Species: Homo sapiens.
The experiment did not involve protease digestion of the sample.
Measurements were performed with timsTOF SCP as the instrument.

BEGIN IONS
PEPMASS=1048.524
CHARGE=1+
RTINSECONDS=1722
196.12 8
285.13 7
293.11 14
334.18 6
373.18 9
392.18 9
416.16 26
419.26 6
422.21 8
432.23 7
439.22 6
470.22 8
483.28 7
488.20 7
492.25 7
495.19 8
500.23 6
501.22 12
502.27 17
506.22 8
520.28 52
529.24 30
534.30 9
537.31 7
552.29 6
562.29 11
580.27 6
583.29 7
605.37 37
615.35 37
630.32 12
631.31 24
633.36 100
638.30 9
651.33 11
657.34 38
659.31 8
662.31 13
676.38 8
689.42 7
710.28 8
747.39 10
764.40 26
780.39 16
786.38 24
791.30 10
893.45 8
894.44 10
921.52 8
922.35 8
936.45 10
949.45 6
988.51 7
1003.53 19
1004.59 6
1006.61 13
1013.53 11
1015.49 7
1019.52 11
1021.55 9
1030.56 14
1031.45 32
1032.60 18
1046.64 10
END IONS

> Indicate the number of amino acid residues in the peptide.
The peptide has 8 residues.

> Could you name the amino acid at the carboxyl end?
H, histidine.

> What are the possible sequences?
VYEKIMEH
Estimated confidence: 0.99
Also possible: nothing close

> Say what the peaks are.
b5 = 633.36, b4 = 520.28, y5 = 657.34, b5-H2O = 615.35, a5 = 605.37, y4 = 529.24, b6 = 764.40, y3 = 416.16, y6 = 786.38, b4-H2O = 502.27, YE internal = 293.11, b6-NH3 = 747.39, b3 = 392.18, YEKI internal = 534.30, b7 = 893.45, y2 = 285.13, y7 = 949.45